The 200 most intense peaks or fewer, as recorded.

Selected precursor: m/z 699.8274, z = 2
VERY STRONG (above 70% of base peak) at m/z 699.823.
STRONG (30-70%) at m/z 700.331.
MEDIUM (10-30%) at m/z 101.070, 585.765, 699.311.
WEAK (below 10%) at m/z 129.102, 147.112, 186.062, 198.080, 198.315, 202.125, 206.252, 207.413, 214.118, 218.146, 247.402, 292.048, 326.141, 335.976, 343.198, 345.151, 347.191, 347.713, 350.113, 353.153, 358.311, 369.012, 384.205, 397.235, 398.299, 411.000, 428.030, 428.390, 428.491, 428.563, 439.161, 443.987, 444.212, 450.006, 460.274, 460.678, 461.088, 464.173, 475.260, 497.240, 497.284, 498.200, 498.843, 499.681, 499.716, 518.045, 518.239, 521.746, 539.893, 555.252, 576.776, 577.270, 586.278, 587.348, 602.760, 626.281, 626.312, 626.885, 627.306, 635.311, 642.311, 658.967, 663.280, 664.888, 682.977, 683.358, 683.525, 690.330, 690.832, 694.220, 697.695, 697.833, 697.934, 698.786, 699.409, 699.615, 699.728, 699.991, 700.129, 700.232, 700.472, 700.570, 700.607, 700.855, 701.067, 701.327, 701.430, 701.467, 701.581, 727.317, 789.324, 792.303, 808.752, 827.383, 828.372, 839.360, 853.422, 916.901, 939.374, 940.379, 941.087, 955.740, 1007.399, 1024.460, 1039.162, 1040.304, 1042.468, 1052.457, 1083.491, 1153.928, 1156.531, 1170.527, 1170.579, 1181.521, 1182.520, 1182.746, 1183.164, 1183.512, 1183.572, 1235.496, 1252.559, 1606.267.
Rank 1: DIQSQHDDLEAK [0.99]
Theoretical neutral mass: 1397.6423 Da | Precursor mass error: -1.5 ppm | Matched intensity: 46% | Bond coverage: 10 of 11 | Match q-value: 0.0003 | Protein match: DNA repair protein recA-3-like protein (L484_027294, W9QJR4) | Residues: 60-71 | Observed mass: 1397.640 Da
Interpreted peaks: immonium Q at 101.070; y(1)-H2O at 129.102; y(1) at 147.112; y(2) at 218.146; y(3) at 347.191; int. SQH at 353.153; b(4) at 444.212; y(4) at 460.274; y(9)++ at 521.746; b(5)-NH3 at 555.252; y(10)-H2O++ at 576.776; y(10)-NH3++ at 577.270; y(10)++ at 585.765; y(11)++ at 642.311; y(6) at 690.330; precursor++ at 699.823; y(7) at 827.383; b(8) at 939.374; b(8) M+1 at 940.379; y(9)-H2O at 1024.460; y(9) at 1042.468; b(9) at 1052.457; y(10) at 1170.527; b(10) at 1181.521; b(11)-NH3 at 1235.496; b(11) at 1252.559

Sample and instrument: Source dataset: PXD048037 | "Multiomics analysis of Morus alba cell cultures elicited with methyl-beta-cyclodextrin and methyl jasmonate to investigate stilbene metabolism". The sample comes from Morus alba. The sample: material: suspension culture cells; extract: total protein, phenol extraction, tryptic digest. The proteins were cleaved with trypsin. The instrument was 6550 iFunnel Q-TOF LC/MS, and the fragmentation method was CID.